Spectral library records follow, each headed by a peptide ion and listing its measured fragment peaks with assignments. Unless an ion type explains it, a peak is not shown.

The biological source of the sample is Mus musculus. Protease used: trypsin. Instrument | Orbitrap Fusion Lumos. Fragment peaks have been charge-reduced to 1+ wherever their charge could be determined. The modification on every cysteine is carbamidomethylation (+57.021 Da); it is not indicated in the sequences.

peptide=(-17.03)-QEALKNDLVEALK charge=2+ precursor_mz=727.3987
129.1022 [3] y1-H2O+
147.1127 [2] y1+
260.1962 [1] y2+
331.2328 [2] y3+
460.2761 [1] y4+
562.2847 [1] b10++
672.4283 [1] y6+
782.3675 [1] b7+
895.4529 [1] b8+
901.4963 [7] y8+
1029.5913 [6] y9+
1194.5988 [3] b11+
1213.7157 [1] y11+
1307.6840 [1] b12+
1453.7886 [100] precursor+
Chance of being right: 99%